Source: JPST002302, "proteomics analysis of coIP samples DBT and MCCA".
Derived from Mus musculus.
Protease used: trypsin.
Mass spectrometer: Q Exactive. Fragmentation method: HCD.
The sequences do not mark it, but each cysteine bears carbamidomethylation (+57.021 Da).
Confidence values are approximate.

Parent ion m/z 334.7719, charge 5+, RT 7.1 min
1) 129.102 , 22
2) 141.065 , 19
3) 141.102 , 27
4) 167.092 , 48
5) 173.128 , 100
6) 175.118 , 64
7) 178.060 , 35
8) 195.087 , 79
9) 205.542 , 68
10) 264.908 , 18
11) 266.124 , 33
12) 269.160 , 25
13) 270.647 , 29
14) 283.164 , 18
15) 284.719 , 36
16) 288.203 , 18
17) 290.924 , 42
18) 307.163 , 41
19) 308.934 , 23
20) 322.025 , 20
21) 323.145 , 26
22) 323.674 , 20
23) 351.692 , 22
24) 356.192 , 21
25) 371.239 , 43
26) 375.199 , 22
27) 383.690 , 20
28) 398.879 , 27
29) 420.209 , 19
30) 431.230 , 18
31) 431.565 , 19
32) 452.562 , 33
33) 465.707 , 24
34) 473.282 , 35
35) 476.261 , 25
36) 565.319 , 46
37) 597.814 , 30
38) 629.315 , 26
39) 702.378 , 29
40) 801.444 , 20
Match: GGSLPAGHQVHGHM[Oxidation]LR (0.90)
Molecular formula: C70H112N26O20S; Calculated mass: 1668.8267 Da; Bond coverage: 6 of 15; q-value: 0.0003; Source protein: Basement membrane-specific heparan sulfate proteoglycan core protein (Hspg2, Q05793); Position in protein: 2186-2201; Species: Mus musculus; Observed mass: 1668.823 Da; Stretches of unproven order: G1-L4, A6-V10, G12-M14
Ion assignments:
| m/z | ion |
|---|---|
| 175.118 | y(1) |
| 288.203 | y(2) |
| 629.315 | y(5) |
| 383.690 | y(6)++ |
| 420.209 | y(11)+++ |
| 452.562 | y(12)+++ |
| 371.239 | y(3)-CH4SO |
| 565.319 | y(5)-CH4SO |
| 702.378 | y(6)-CH4SO |
| 351.692 | y(6)-CH4SO++ |
| 801.444 | y(7)-CH4SO |